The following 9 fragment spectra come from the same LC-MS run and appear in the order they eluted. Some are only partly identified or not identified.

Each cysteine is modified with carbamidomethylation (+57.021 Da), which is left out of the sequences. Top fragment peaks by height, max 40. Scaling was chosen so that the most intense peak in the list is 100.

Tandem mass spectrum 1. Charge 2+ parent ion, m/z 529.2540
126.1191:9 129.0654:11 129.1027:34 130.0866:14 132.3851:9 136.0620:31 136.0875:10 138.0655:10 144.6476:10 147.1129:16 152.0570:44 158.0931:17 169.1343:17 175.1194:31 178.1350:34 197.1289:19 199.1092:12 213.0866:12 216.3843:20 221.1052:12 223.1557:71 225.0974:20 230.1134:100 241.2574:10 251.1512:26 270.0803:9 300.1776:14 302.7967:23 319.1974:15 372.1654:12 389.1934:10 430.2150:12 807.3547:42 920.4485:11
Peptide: HISHFTCR 0.65
Ions assigned:
175.1194,y1
807.3547,y6
920.4485,y7
251.1512,b2
158.0931,y1-17
223.1557,a2
372.1654,internal SHF

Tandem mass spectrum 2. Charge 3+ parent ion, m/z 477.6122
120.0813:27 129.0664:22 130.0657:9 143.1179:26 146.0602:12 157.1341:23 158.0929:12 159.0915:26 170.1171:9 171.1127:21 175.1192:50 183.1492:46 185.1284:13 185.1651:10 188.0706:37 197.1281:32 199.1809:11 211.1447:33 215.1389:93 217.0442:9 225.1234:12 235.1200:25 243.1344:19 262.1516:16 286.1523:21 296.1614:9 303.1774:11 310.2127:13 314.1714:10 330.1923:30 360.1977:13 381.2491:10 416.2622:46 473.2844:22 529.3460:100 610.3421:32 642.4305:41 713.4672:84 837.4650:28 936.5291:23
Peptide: not identified
Some peaks fit a peptide that may have been co-isolated: EIAIILQR [z=2] - y1 175.1192, b2 243.1344, y2 303.1774, b3 314.1714, y3 416.2622, y4 529.3460, y5 642.4305, y6 713.4672

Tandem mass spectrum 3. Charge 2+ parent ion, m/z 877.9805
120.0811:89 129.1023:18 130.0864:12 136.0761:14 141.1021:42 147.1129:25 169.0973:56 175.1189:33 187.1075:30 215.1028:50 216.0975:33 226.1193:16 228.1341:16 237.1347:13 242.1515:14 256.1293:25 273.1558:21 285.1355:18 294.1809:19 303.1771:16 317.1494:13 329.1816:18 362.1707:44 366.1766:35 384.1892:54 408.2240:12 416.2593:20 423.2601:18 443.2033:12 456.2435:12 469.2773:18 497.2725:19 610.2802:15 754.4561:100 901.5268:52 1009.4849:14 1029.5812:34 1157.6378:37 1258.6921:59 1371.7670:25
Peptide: unknown

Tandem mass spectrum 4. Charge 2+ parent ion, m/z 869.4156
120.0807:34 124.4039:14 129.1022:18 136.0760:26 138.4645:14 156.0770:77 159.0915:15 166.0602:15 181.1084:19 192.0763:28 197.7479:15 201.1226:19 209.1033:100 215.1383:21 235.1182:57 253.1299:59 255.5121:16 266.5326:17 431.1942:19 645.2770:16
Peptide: unassigned

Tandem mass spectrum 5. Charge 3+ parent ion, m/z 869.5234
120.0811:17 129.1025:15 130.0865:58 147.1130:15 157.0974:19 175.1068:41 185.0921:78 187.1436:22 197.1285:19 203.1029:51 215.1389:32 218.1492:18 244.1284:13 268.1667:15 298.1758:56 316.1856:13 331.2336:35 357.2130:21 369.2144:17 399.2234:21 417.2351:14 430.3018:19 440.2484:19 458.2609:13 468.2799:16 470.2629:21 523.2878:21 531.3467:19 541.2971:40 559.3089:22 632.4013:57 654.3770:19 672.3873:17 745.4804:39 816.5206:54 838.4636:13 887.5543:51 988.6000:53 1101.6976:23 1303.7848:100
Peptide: no confident match

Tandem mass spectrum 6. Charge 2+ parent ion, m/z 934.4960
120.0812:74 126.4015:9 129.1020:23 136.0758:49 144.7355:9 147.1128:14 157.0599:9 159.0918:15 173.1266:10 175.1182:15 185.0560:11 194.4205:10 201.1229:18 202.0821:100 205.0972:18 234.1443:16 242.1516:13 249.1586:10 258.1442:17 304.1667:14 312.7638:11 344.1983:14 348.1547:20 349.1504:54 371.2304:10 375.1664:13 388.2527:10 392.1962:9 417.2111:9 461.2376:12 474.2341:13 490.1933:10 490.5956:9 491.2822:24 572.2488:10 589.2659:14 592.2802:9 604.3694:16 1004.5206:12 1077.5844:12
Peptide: SNFLTIDPYNVLGTVSK 0.85
Ions assigned:
147.1128,y1
234.1443,y2
491.2822,y5
604.3694,y6
1077.5844,y10
202.0821,b2
349.1504,b3
129.1020,y1-18
185.0560,b2-17
173.1266,internal TV-28
201.1229,internal TV
258.1442,internal GTV
371.2304,internal VLGT
375.1664,internal PYN
474.2341,internal PYNV
490.1933,internal DPYN
120.0812,Imm-F
136.0758,Imm-Y

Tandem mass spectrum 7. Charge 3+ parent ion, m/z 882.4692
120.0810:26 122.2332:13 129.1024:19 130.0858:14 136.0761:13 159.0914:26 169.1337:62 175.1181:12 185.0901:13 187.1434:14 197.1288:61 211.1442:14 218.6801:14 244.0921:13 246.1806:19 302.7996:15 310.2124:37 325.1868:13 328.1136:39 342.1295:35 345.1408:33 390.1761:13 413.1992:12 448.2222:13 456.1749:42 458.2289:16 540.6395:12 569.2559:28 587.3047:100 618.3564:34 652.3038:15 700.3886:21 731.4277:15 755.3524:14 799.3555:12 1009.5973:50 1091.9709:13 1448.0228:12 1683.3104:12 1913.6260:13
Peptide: no reliable match

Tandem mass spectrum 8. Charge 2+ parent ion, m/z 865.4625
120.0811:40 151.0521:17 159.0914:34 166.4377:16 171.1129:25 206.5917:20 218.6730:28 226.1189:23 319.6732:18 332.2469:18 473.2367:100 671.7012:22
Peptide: GIVWGELEFLLPDNK 0.60
Ions assigned:
473.2367,y4
171.1129,b2
120.0811,Imm-F
159.0914,Imm-W

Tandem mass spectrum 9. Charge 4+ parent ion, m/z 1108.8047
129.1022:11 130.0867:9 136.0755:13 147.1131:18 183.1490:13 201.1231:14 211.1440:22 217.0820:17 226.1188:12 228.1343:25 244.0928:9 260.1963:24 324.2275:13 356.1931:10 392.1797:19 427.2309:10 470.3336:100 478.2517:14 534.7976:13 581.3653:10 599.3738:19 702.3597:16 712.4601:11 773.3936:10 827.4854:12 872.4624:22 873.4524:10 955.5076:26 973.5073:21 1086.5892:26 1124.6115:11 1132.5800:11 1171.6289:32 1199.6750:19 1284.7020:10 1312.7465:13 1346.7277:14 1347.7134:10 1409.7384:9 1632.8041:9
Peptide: no confident match
Some peaks fit a peptide that may have been co-isolated: YRPVADAVTILLSEDDLNNEQQNSISEMISEQDIEPLLK [z=4] - y1 147.1131, y2 260.1963, y4 470.3336, y5 599.3738, b6 702.3597, y6 712.4601, b7 773.3936, y7 827.4854, b8 872.4624, b9 973.5073, b10 1086.5892, b11 1199.6750, y11 1284.7020

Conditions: The study's record names Candida albicans and Proteus mirabilis HI4320. Sample conditions: strain: HI4320; medium: KBM cell culture medium; treatment: none (unconditioned medium); time: 5 h. Digestion: trypsin. Instrument | Q Exactive HF.